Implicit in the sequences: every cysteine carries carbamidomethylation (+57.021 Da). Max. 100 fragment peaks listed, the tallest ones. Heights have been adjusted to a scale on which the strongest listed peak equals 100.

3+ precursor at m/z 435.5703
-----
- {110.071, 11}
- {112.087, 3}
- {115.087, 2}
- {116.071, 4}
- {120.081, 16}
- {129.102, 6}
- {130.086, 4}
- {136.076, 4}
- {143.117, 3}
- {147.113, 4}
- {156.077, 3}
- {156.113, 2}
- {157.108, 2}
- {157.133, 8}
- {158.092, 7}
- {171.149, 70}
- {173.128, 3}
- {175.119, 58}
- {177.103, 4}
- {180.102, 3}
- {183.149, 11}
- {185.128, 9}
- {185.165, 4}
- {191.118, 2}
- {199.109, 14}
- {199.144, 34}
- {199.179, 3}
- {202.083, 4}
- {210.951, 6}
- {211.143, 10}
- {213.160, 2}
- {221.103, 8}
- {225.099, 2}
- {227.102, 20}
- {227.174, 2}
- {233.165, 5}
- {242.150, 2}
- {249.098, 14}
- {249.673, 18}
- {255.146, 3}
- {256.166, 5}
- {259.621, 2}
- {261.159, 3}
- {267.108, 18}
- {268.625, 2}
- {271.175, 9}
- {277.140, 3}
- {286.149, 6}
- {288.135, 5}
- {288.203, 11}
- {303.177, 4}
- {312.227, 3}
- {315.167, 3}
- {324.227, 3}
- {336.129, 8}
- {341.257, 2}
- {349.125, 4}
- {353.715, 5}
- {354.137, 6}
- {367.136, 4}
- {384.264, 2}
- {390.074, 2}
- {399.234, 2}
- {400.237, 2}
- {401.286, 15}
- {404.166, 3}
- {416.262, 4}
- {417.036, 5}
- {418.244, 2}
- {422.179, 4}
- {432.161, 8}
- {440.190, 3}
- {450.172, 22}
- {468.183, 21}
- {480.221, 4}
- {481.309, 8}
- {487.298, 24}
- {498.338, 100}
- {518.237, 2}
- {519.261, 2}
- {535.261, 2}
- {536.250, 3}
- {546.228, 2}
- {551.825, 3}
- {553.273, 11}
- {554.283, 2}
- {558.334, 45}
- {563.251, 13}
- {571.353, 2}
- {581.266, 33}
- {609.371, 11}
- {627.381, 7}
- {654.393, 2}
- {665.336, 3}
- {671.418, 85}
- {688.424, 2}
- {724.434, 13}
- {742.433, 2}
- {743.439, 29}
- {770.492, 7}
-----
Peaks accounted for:
  175.119 y1
  288.203 y2
  401.286 y3
  498.338 y4
  249.673 y4^2
  627.381 y5
  724.434 y6
  267.108 b2
  354.137 b3
  468.183 b4
  581.266 b5
  157.108 y1-H2O
  158.092 y1-NH3
  271.175 y2-NH3
  384.264 y3-NH3
  481.309 y4-NH3
  609.371 y5-H2O
  353.715 y6-H2O^2
  249.098 b2-H2O
  336.129 b3-H2O
  450.172 b4-H2O
  563.251 b5-H2O
  440.190 a4
  553.273 a5
  183.149 int(LP-CO)
  199.109 int(PE-CO)
  199.179 int(LL-CO)
  202.083 int(SN)
  211.143 int(LP)
  225.099 int(HS)
  227.102 int(PE)
  227.174 int(LL)
  315.167 int(SNL)
  324.227 int(PLL)
  110.071 imm(H)
  112.087 imm(R-NH3)
Peptide: EHSNLPEPLLR
Assignment confidence: 99%
Chemical formula: C57H93N17O18
Precursor mass error: +0.5 ppm
Intensity explained: 50%
Cleavages seen: 9 of 10

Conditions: Enzyme: trypsin. Mass spectrometer Q Exactive, fragmentation HCD.